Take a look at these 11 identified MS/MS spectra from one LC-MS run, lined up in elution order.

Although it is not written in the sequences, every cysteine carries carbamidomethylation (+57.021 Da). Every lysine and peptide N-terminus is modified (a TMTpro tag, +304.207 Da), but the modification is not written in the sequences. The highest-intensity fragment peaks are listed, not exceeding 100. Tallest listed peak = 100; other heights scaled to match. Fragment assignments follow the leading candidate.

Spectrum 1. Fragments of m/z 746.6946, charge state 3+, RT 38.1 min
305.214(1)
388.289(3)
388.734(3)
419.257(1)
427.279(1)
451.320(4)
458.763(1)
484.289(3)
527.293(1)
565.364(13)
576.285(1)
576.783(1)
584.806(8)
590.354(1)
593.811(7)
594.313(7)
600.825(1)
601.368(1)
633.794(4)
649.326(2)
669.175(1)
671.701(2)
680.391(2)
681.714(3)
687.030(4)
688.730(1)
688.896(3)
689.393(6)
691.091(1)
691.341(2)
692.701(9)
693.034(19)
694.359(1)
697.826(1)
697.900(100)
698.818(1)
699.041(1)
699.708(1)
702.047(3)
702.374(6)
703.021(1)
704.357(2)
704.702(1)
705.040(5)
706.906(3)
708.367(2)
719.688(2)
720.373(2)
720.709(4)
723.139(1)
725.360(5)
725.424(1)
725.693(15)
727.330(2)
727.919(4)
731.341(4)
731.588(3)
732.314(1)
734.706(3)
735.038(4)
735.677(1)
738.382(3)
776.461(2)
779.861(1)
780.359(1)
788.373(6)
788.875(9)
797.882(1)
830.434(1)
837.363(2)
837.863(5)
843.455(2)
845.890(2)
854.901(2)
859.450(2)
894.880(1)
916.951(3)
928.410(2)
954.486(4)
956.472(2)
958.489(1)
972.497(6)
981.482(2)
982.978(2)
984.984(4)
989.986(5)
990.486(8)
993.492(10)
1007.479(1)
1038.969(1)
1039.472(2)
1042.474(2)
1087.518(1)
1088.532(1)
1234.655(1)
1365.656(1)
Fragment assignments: {"305.214": "cleaved tag", "388.734": "b4(2+)", "451.320": "y1", "458.763": "b6-98(2+)", "527.293": "b7-98(2+)", "565.364": "y2", "576.285": "b7(2+)", "576.783": "b7(2+) M+1", "584.806": "b8-98(2+)", "633.794": "b8(2+)", "649.326": "b9-98(2+)", "680.391": "y3", "776.461": "b4", "788.373": "b11-98(2+)", "788.875": "b11-98(2+) M+1", "837.363": "b11(2+)", "843.455": "y4", "954.486": "y5-18", "972.497": "y5", "1087.518": "y6"}
Best hit: ISRDS(ph)AHDEYDNK (confidence 98%)
Calculated mass: 2237.0611 Da
Precursor error: +0.4 ppm
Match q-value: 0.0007
Protein match: RAVE complex protein Rav1 C-terminal domain-containing protein (PF3D7_0804500, A0A143ZZV5)
Measured neutral mass: 2237.062 Da

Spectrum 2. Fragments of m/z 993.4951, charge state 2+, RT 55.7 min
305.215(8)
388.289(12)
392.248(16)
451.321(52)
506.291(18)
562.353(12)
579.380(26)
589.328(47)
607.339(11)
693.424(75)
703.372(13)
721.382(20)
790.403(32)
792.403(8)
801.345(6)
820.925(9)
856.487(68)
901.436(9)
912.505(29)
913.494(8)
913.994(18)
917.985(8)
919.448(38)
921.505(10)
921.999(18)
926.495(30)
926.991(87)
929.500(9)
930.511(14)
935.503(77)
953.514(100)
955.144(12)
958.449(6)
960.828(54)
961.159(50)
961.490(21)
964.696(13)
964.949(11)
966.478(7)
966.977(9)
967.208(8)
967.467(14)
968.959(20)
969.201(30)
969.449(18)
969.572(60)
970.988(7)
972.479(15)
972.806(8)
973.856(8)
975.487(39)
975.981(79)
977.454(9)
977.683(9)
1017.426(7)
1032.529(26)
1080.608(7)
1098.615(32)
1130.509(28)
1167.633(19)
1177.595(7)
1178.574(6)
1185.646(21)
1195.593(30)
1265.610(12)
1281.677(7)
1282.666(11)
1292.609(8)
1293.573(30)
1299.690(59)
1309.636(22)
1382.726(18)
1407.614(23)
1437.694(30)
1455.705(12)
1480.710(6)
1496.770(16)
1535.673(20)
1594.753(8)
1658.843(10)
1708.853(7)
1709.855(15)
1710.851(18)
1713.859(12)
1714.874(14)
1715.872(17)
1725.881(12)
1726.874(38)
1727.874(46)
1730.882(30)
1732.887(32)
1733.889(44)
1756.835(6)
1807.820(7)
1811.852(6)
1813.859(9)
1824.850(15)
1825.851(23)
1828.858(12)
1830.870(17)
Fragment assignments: {"305.215": "cleaved tag", "392.248": "b1", "451.321": "y1", "506.291": "b2", "562.353": "y2-17", "579.380": "y2", "589.328": "b3-18", "607.339": "b3", "693.424": "y3", "703.372": "b4-18", "721.382": "b4", "790.403": "b5-98", "856.487": "y4", "919.448": "b6-98", "969.572": "y5", "1017.426": "b6", "1032.529": "b7-98", "1080.608": "y6-18", "1098.615": "y6", "1130.509": "b7", "1167.633": "y7-98", "1195.593": "b8-98", "1265.610": "y7", "1281.677": "y8-98", "1293.573": "b8", "1309.636": "b9-98", "1382.726": "y9-98", "1407.614": "b9", "1437.694": "b10-98", "1480.710": "y9", "1496.770": "y10-98", "1535.673": "b10", "1594.753": "y10"}
Best hit: SNTNS(ph)ELYNQK (confidence 95%)
Calculated mass: 1984.9752 Da
Precursor error: +0.2 ppm
Protein match: Eukaryotic translation initation factor 4 gamma (PF3D7_1312900, C0H5B1)
Measured neutral mass: 1984.976 Da

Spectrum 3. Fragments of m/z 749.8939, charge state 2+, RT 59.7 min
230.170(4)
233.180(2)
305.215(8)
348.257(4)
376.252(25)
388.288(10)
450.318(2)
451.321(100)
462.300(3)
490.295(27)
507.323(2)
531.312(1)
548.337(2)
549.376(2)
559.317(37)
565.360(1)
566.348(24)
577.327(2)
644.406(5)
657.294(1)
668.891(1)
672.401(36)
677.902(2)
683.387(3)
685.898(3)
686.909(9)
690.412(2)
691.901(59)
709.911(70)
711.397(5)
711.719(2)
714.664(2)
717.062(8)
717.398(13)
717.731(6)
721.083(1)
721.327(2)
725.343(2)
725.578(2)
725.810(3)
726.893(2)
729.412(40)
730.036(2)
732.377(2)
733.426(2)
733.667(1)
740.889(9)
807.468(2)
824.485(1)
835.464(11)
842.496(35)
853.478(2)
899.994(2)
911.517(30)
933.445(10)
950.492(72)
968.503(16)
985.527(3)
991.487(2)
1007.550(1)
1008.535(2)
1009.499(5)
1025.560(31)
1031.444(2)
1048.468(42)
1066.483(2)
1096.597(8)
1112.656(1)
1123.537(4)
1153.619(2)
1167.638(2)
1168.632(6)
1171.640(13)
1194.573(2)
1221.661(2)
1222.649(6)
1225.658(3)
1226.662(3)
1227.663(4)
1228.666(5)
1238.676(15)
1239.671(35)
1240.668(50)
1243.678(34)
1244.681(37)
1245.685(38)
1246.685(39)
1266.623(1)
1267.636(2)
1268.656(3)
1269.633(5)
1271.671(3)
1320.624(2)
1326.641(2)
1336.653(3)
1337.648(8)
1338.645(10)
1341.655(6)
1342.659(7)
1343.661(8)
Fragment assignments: {"305.215": "cleaved tag", "348.257": "a1", "376.252": "b1", "451.321": "y1", "462.300": "a2", "490.295": "b2", "548.337": "y2-18", "559.317": "b3-98", "566.348": "y2", "657.294": "b3", "672.401": "b4-98", "711.397": "y3-18", "729.412": "y3", "740.889": "precursor-18(2+)", "824.485": "y4-18", "835.464": "b5-98", "842.496": "y4", "911.517": "y5-98", "933.445": "b5", "950.492": "b6-98", "991.487": "y5-18", "1009.499": "y5", "1025.560": "y6-98", "1031.444": "b6-17", "1048.468": "b6", "1123.537": "y6"}
Best hit: ANS(ph)IYDK (confidence 99%)
Calculated mass: 1497.7726 Da
Precursor error: +0.5 ppm
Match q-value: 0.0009
Protein match: Inner membrane complex suture component, putative (PF3D7_1341500, A0A5K1K8W3)
Measured neutral mass: 1497.773 Da

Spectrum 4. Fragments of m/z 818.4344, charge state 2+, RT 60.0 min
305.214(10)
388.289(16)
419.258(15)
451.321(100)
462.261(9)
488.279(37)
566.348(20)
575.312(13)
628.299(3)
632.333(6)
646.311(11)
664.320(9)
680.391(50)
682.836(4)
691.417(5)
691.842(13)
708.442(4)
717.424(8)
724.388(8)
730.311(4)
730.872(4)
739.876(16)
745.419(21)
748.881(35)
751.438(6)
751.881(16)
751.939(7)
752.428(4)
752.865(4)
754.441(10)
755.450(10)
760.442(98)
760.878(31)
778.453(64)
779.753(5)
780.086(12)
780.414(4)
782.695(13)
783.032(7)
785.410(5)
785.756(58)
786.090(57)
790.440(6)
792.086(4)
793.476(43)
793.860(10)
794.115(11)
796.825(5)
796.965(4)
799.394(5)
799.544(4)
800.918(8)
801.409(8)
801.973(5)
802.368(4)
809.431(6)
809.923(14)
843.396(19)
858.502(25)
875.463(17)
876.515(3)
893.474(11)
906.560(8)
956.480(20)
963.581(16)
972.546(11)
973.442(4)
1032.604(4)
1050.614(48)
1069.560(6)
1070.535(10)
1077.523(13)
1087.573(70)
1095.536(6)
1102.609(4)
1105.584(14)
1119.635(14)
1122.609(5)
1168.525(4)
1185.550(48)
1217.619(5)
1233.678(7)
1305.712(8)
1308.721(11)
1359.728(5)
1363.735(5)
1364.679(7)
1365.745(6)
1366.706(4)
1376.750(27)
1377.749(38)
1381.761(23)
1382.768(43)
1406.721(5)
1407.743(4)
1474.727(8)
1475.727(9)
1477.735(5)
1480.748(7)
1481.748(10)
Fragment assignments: {"305.214": "cleaved tag", "419.258": "b1", "451.321": "y1", "488.279": "b2-98", "566.348": "y2", "575.312": "b3-98", "632.333": "b4-98", "680.391": "y3", "730.311": "b4", "745.419": "b5-98", "793.476": "y4", "809.431": "precursor-18(2+)", "809.923": "precursor-17(2+)", "843.396": "b5", "858.502": "b6-98", "906.560": "y5", "956.480": "b6", "963.581": "y6", "972.546": "b7-98", "1032.604": "y7-18", "1050.614": "y7", "1087.573": "b8-98", "1119.635": "y8-98", "1168.525": "b8-17", "1185.550": "b8", "1217.619": "y8"}
Best hit: NS(ph)SGIINDK (confidence 98%)
Calculated mass: 1634.8526 Da
Precursor error: +1.0 ppm
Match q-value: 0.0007
Protein match: Zinc finger protein, putative (PF3D7_1468400, A0A144A3J8)
Measured neutral mass: 1634.854 Da

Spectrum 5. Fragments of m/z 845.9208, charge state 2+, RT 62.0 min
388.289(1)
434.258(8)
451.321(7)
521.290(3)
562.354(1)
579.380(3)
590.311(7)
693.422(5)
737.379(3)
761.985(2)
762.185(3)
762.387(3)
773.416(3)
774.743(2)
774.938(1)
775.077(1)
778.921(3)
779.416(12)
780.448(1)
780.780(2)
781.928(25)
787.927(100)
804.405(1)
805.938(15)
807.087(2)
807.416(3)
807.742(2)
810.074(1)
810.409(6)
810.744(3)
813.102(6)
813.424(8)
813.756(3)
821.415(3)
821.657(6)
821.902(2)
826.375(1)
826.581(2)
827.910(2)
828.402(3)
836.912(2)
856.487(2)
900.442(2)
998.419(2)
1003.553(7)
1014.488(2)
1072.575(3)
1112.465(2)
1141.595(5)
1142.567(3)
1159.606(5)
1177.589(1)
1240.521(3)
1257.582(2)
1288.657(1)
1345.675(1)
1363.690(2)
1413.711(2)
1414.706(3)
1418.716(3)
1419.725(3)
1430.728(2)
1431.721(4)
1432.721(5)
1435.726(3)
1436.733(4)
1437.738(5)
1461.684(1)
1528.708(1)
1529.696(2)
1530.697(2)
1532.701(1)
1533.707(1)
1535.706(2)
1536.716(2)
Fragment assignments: {"434.258": "b1", "451.321": "y1", "521.290": "b2", "562.354": "y2-17", "579.380": "y2", "590.311": "b3-98", "693.422": "y3", "737.379": "b4-98", "836.912": "precursor-18(2+)", "856.487": "y4", "900.442": "b5-98", "998.419": "b5", "1003.553": "y5", "1014.488": "b6-98", "1072.575": "y6-98", "1112.465": "b6", "1159.606": "y7-98", "1240.521": "b7", "1257.582": "y7"}
Best hit: ESS(ph)FYNQK (confidence 98%)
Calculated mass: 1689.8260 Da
Precursor error: +0.6 ppm
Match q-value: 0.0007
Protein match: Ubiquitin carboxyl-terminal hydrolase, putative (PF3D7_0726500, Q8IBJ1)
Measured neutral mass: 1689.827 Da

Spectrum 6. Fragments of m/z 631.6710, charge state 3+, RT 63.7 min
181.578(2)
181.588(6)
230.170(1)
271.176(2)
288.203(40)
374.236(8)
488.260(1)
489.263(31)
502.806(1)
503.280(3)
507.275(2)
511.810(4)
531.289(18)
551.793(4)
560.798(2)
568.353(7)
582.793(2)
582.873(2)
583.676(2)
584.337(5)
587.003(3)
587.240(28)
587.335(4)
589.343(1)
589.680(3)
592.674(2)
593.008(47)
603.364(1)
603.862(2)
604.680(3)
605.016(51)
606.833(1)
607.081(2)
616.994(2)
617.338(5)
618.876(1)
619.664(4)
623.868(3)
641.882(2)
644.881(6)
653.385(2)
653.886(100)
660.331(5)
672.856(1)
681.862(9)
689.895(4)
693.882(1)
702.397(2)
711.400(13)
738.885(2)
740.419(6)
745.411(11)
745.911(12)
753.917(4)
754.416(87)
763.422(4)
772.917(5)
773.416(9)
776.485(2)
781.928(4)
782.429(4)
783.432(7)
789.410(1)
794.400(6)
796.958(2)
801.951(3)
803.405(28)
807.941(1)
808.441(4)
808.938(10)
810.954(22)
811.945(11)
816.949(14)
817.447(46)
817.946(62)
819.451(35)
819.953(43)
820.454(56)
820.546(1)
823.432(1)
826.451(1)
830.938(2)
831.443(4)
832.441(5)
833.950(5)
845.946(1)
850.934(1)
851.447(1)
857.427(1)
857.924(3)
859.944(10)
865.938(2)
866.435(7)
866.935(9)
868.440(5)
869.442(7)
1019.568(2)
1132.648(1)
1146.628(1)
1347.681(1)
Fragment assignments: {"271.176": "y2-17", "288.203": "y2", "489.263": "b2-98", "511.810": "b4-98(2+)", "531.289": "y4", "551.793": "b4-18(2+)", "560.798": "b4(2+)", "568.353": "b5-98(2+)", "587.240": "b2", "603.364": "y7(2+)", "617.338": "b5(2+)", "644.881": "y8-18(2+)", "653.886": "y8(2+)", "660.331": "y5", "672.856": "b6-18(2+)", "681.862": "b6(2+)", "689.895": "b7-98(2+)", "702.397": "y9-18(2+)", "711.400": "y9(2+)", "738.885": "b7(2+)", "754.416": "b8-98(2+)", "773.416": "y6", "776.485": "int(TKLE)", "794.400": "b8-18(2+)", "803.405": "b8(2+)", "810.954": "b9-98(2+)", "850.934": "b9-18(2+)", "859.944": "b9(2+)"}
Best hit: S(ph)DTKLENEIR (confidence 98%)
Calculated mass: 1891.9902 Da
Precursor error: +0.5 ppm
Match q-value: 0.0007
Protein match: DNA/RNA-binding protein ALBA2 (ALBA2, Q8IDN4)
Measured neutral mass: 1891.991 Da

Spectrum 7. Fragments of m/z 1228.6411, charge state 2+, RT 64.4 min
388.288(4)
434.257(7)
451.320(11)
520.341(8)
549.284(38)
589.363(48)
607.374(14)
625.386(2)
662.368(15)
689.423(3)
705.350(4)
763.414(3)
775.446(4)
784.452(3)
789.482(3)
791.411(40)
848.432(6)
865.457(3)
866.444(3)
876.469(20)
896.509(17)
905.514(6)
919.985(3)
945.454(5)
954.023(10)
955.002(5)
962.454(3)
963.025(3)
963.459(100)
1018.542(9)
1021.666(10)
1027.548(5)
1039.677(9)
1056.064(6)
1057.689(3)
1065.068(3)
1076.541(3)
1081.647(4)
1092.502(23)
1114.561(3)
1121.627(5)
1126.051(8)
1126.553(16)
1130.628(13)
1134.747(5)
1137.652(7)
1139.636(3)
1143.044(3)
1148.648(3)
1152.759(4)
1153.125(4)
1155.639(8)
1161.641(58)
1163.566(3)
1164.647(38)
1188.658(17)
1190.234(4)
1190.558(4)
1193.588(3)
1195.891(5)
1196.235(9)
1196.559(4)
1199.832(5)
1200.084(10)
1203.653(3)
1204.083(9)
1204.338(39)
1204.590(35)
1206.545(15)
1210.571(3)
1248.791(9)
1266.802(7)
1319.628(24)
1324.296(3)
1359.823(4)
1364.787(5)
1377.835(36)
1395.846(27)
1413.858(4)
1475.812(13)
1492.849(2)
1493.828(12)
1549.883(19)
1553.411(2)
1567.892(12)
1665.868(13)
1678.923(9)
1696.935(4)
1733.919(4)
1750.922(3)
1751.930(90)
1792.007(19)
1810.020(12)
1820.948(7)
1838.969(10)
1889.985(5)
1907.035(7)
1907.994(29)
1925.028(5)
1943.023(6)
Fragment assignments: {"434.257": "b1", "451.320": "y1", "520.341": "y2-98", "549.284": "b2", "607.374": "y3-98", "662.368": "b3", "705.350": "y3", "763.414": "a4", "784.452": "y9-98(2+)", "789.482": "int(ENLK)", "791.411": "b4", "848.432": "b5", "876.469": "b10(2+)", "905.514": "y11-98(2+)", "919.985": "b11(2+)", "945.454": "b6-18", "963.025": "y12-98(2+)", "963.459": "b6", "1039.677": "y4-98", "1092.502": "b7", "1137.652": "y4", "1152.759": "y5-98", "1206.545": "b8", "1266.802": "y6-98", "1319.628": "b9", "1364.787": "y6", "1395.846": "y7-98", "1475.812": "y7-18", "1493.828": "y7", "1567.892": "y9-98", "1665.868": "y9", "1696.935": "y10-98", "1733.919": "b10-18", "1751.930": "b10", "1810.020": "y11-98", "1820.948": "b11-18", "1838.969": "b11", "1889.985": "y11-18", "1907.994": "y11"}
Best hit: EDIEGDENLKSS(ph)K (confidence 99%)
Calculated mass: 2455.2665 Da
Precursor error: +0.5 ppm
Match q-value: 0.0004
Protein match: CUGBP Elav-like family member 1 (PF3D7_1359400, Q8IDB7)
Measured neutral mass: 2455.268 Da

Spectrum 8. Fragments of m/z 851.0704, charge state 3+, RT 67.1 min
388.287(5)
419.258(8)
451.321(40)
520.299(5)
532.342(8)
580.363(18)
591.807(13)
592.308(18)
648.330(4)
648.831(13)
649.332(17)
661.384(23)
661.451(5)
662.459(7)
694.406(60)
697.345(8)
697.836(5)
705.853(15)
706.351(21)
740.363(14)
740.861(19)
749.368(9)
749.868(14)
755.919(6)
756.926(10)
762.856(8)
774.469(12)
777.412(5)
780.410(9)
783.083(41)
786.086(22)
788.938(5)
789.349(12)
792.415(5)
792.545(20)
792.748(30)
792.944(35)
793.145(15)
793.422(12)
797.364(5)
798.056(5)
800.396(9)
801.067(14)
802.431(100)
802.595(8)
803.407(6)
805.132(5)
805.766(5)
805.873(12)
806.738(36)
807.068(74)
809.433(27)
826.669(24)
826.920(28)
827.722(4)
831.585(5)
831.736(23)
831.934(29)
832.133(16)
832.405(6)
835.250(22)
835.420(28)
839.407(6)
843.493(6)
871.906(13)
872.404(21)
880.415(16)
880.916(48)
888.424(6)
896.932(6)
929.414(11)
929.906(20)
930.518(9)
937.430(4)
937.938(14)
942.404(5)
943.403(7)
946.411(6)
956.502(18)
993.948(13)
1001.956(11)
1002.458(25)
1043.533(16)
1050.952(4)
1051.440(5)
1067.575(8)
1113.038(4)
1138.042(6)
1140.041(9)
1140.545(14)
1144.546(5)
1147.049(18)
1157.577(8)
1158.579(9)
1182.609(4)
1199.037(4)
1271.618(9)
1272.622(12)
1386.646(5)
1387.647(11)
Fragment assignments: {"419.258": "b1", "451.321": "y1", "532.342": "b2", "580.363": "y2", "591.807": "b8-98(2+)", "592.308": "b8-98(2+) M+1", "648.831": "b9-98(2+)", "649.332": "b9-98(2+) M+1", "661.384": "b3", "694.406": "y3", "705.853": "b10-98(2+)", "706.351": "b10-98(2+) M+1", "749.368": "b11-98(2+)", "749.868": "b11-98(2+) M+1", "774.469": "b4", "789.349": "b11-18(2+)", "797.364": "y11-17(2+)", "805.873": "y11(2+)", "809.433": "y4", "843.493": "b5-98", "880.415": "b13-98(2+)", "896.932": "y13-98(2+)", "930.518": "b6-98", "937.430": "b14-98(2+)", "956.502": "y5", "1001.956": "b15-98(2+)", "1002.458": "b15-98(2+) M+1", "1043.533": "y6", "1050.952": "b15(2+)", "1067.575": "b7-98", "1140.545": "y7-17", "1157.577": "y7", "1158.579": "y7 M+1", "1182.609": "b8-98", "1271.618": "y8", "1272.622": "y8 M+1", "1386.646": "y9"}
Best hit: NIELS(ph)SHDNNSFDNEK (confidence 90%); else NIELSS(ph)HDNNSFDNEK (confidence 5%)
Too few site-determining ions to place the modification firmly.
Calculated mass: 2550.1885 Da
Precursor error: +0.4 ppm
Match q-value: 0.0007
Protein match: Uncharacterized protein (PF3D7_1021700, Q8IJI6)
Measured neutral mass: 2550.189 Da

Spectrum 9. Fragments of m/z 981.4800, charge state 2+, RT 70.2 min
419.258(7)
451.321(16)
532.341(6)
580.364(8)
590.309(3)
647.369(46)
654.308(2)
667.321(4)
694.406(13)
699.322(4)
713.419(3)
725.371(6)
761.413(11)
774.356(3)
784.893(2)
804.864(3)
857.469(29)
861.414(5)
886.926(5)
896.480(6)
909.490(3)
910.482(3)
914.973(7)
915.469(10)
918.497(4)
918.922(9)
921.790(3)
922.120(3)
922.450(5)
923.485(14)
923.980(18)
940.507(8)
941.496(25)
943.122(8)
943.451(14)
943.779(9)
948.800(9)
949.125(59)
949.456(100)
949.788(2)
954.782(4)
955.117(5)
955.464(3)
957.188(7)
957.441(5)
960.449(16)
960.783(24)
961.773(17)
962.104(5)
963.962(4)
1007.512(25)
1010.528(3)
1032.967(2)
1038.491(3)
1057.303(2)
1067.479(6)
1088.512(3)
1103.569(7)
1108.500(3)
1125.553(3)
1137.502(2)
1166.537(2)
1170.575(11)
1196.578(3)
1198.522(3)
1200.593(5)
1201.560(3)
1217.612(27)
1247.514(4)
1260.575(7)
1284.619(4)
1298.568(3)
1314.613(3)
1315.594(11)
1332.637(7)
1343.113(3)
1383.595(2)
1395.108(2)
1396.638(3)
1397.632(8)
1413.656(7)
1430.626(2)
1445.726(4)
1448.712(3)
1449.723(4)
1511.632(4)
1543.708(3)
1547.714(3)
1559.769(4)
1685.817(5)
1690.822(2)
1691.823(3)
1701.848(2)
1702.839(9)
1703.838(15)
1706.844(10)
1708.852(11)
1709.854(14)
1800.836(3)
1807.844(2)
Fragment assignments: {"419.258": "b1", "451.321": "y1", "532.341": "b2", "580.364": "y2", "647.369": "b3", "694.406": "y3", "761.413": "b4", "857.469": "y4", "940.507": "y5-98", "1007.512": "b6-98", "1038.491": "y5", "1103.569": "y6-98", "1170.575": "b7-98", "1201.560": "y6", "1217.612": "y7-98", "1284.619": "b8-98", "1298.568": "y7-17", "1315.594": "y7", "1332.637": "y8-98", "1413.656": "b9-98", "1430.626": "y8", "1445.726": "y9-98", "1511.632": "b9", "1543.708": "y9"}
Best hit: NLDNYT(ph)YNEK (confidence 99%)
Calculated mass: 1960.9429 Da
Precursor error: +1.3 ppm
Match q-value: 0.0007
Protein match: Polyadenylate-binding protein-interacting protein 1, putative (PF3D7_1107300, Q8IIS9)
Measured neutral mass: 1960.945 Da

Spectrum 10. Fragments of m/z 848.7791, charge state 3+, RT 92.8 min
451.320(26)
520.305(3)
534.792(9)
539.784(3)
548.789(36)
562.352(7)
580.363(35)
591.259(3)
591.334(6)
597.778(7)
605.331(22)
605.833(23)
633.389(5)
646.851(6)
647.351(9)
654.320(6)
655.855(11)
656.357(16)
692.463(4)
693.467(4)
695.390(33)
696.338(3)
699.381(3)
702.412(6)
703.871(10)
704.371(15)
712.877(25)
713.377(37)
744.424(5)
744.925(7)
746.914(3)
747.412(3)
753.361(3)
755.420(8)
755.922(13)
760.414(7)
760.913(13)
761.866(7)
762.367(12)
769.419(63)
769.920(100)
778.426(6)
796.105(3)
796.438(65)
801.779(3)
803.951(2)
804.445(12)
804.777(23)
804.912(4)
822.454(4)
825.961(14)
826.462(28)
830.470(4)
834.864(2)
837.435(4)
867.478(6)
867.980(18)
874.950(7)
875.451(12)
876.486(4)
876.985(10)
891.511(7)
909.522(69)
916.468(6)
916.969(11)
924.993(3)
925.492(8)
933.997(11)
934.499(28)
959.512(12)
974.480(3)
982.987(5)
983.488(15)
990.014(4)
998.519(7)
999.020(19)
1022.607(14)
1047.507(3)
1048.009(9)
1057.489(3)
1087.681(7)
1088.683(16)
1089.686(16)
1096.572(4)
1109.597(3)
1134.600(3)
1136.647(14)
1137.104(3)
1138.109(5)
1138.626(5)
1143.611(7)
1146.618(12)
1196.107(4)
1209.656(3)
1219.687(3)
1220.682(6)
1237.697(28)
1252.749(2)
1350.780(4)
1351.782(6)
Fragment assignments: {"451.320": "y1", "520.305": "b2", "548.789": "b7-98(2+)", "562.352": "y2-18", "580.363": "y2", "597.778": "b7(2+)", "605.331": "b8-98(2+)", "605.833": "b8-98(2+) M+1", "633.389": "b3", "654.320": "b8(2+)", "655.855": "b9-98(2+)", "656.357": "b9-98(2+) M+1", "695.390": "y3", "696.338": "b9-17(2+)", "702.412": "b4-98", "712.877": "b10-98(2+)", "713.377": "b10-98(2+) M+1", "744.424": "y10(2+)", "744.925": "y10(2+) M+1", "761.866": "b10(2+)", "762.367": "b10(2+) M+1", "769.419": "b11-98(2+)", "769.920": "b11-98(2+) M+1", "778.426": "y4-18", "796.438": "y4", "825.961": "b12-98(2+)", "826.462": "b12-98(2+) M+1", "830.470": "b5-98", "874.950": "b12(2+)", "875.451": "b12(2+) M+1", "876.486": "b13-98(2+)", "891.511": "y5-18", "909.522": "y5", "916.468": "b13-18(2+)", "916.969": "b13-18(2+) M+1", "933.997": "b14-98(2+)", "959.512": "b6-98", "974.480": "b14-17(2+)", "982.987": "b14(2+)", "998.519": "b15-98(2+)", "1022.607": "y6", "1047.507": "b15(2+)", "1057.489": "b6", "1096.572": "b7-98", "1136.647": "y7", "1209.656": "b8-98", "1219.687": "y8-18", "1237.697": "y8", "1350.780": "y9", "1351.782": "y9 M+1"}
Best hit: TNIS(ph)QEHITNILTDEK (confidence 99%)
Calculated mass: 2543.3129 Da
Precursor error: +1.0 ppm
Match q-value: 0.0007
Protein match: Coatomer alpha subunit, putative (PF3D7_0606700, C6KSR5)
Measured neutral mass: 2543.315 Da

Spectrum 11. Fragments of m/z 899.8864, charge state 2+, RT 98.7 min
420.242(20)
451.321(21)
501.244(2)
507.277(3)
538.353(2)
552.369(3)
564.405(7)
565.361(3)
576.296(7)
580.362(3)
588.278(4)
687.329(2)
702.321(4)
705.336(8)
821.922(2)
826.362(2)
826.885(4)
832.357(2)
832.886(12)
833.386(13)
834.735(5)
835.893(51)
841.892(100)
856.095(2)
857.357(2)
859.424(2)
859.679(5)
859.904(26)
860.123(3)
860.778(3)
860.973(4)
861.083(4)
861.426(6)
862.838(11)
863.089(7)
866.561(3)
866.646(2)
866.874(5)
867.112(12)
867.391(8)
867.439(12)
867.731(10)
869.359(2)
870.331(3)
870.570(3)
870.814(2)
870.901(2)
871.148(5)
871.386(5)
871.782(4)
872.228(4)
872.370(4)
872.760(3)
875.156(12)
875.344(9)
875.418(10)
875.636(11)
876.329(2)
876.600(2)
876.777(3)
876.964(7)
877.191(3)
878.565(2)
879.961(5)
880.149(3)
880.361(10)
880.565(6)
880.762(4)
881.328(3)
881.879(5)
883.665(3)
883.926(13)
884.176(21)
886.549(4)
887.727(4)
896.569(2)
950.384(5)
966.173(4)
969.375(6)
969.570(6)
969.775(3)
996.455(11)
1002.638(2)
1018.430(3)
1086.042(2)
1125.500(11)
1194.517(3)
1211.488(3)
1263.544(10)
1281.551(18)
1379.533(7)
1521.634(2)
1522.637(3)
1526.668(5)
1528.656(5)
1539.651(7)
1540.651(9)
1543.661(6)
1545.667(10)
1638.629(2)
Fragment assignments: {"420.242": "b1", "501.244": "y3", "507.277": "b2", "576.296": "b3-98", "588.278": "y4", "702.321": "y5", "705.336": "b4-98", "832.357": "y6-17", "950.384": "b5", "996.455": "y7", "1125.500": "y8", "1194.517": "y9-98", "1211.488": "b7", "1281.551": "y10-98", "1379.533": "y10", "1526.668": "b10-98"}
Best hit: DSS(ph)EFFNSYYR (confidence 98%)
Calculated mass: 1797.7572 Da
Precursor error: +0.6 ppm
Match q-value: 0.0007
Protein match: Uncharacterized protein (PF3D7_0217600, O96256)
Measured neutral mass: 1797.758 Da

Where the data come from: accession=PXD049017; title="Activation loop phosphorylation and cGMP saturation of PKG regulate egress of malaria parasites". Species sampled: Plasmodium falciparum 3D7. Conditions of this sample: strain: 3D7; material: schizonts; treatment: compound 2 for 2 h then washout for 15 min; extract: phosphopeptides (SMOAC TiO2 and Fe-NTA), high pH reversed-phase fraction; tmt mix: PKG-GFP control, pkg T695A and pkg T695E lines (rapamycin treated), 3 biological x 2 technical replicates; fraction: 4. The protein sample was treated with trypsin for digestion. Setup: Orbitrap Eclipse, CID.